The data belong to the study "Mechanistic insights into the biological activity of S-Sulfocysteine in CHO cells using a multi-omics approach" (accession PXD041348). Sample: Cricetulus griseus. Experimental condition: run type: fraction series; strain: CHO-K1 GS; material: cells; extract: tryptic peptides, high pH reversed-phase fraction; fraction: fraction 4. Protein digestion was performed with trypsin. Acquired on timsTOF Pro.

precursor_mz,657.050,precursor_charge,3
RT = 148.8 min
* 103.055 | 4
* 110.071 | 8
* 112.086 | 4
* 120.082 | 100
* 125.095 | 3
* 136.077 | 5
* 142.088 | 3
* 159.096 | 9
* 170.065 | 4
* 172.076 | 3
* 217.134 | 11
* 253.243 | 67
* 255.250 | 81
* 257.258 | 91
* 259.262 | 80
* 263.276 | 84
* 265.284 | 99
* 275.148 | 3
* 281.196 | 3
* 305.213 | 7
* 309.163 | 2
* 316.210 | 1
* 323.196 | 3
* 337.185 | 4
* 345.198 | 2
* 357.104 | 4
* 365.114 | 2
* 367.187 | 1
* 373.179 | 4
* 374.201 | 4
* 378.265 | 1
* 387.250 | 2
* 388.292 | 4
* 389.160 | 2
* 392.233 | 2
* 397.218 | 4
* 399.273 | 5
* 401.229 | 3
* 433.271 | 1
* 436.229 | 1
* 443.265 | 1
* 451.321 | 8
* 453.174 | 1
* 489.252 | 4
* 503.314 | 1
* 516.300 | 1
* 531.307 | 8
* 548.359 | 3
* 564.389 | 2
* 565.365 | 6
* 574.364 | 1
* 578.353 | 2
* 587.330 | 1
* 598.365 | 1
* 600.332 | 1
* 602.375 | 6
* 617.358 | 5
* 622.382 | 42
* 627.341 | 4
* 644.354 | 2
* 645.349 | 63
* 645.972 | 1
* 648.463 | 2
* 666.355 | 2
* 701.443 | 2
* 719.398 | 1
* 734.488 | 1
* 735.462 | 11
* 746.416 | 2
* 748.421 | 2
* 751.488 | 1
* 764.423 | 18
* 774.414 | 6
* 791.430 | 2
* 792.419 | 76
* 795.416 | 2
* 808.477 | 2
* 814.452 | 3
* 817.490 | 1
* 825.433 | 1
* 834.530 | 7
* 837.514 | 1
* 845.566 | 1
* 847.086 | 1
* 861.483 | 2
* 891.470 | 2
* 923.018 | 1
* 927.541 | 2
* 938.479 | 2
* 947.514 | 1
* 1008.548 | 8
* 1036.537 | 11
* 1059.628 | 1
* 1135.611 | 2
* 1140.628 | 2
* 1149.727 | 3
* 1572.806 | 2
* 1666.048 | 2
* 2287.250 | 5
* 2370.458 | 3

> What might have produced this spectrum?
(tmtpro)-PENFPFVVLGNK(tmtpro), confident, 99%

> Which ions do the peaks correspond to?
  451.321 y(1)
  565.365 y(2)
  622.382 y(3)
  735.462 y(4)
  834.530 y(5)
  531.307 b(2)
  645.349 b(3)
  792.419 b(4)
  1036.537 b(6)
  1135.611 b(7)
  627.341 b(3)-H2O
  774.414 b(4)-H2O
  503.314 a(2)
  617.358 a(3)
  764.423 a(4)
  1008.548 a(6)
  443.265 internal PFVV
  120.082 F immonium
  305.213 whole tag

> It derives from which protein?
Ras-related protein Rab-7a (Rab7a, G3HID1), residues 115 to 126.

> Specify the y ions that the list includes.
y1, y2, y3, y4 and y5.

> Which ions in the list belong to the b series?
b2, b3, b4, b6 and b7.

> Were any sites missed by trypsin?
No missed cleavages.